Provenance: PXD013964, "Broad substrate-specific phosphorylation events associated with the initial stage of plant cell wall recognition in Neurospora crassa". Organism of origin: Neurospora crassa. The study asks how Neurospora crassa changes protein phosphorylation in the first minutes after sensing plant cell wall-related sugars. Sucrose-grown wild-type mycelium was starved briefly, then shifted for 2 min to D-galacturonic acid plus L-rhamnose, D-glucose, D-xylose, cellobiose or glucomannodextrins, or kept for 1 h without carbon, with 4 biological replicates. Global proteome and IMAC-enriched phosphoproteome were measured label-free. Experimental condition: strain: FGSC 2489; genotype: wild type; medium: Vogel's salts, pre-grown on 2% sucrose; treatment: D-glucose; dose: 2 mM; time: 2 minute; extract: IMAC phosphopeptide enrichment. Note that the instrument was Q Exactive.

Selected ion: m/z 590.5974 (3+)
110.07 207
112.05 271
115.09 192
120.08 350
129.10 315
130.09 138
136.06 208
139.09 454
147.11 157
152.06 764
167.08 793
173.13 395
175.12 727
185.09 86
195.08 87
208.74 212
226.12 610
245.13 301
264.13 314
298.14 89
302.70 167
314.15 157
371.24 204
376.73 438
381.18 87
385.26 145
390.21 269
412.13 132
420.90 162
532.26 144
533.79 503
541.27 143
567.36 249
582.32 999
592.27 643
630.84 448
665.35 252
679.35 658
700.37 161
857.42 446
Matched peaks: [(175.12, "y1+"), (385.26, "y3+"), (376.73, "y6++"), (245.13, "b2+"), (412.13, "b3+"), (533.79, "y10-H3PO4++"), (582.32, "y11-H3PO4++"), (630.84, "y12-H3PO4++"), (314.15, "b3-H3PO4+"), (120.08, "immonium F")]
Sequence: FPS[Phospho]PPSSAS[Phospho]PNRPLR
Certainty: 45%
Also possible: FPS[Phospho]PPS[Phospho]SASPNRPLR - 30%; FPS[Phospho]PPSS[Phospho]ASPNRPLR - 25%
Precursor neutral mass: 1768.770 Da